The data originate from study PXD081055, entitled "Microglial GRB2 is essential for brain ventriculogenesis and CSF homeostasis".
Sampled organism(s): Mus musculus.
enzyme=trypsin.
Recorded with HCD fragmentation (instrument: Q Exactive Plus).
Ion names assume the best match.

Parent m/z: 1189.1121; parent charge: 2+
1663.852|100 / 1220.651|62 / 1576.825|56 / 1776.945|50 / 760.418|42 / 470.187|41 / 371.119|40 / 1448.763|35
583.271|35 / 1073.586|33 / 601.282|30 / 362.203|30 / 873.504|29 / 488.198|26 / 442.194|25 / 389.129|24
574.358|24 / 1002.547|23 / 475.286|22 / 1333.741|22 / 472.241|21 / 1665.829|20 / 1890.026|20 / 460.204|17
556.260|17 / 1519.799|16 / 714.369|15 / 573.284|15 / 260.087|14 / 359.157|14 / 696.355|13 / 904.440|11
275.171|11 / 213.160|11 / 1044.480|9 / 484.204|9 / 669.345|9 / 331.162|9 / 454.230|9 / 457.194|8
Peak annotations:
275.171 → y3
362.203 → y4
475.286 → y5
574.358 → y6
760.418 → y8
873.504 → y9
1002.547 → y10
1073.586 → y11
1220.651 → y12
1333.741 → y13
1448.763 → y14
1519.799 → y15
1576.825 → y16
1663.852 → y17
1776.945 → y18
1890.026 → y19
389.129 → b4
488.198 → b5
601.282 → b6
714.369 → b7
1044.480 → b11
371.119 → b4-H2O
470.187 → b5-H2O
583.271 → b6-H2O
696.355 → b7-H2O
460.204 → a5
573.284 → a6
213.160 → internal VL
260.087 → internal SGD
359.157 → internal SGDV
Match: ESGDVLLSGADIFAELGEVISGAK
Assignment confidence: very high
Other candidates: none
Mods: none
Molecular formula: C104H169N25O38
Error: +1.5 ppm
Protein: Ketimine reductase mu-crystallin (Crym, O54983)
Protein positions: 256-279
Precursor neutral mass: 2376.210 Da
Stretches of unproven order: E1-D4, G17-E18, G22-K24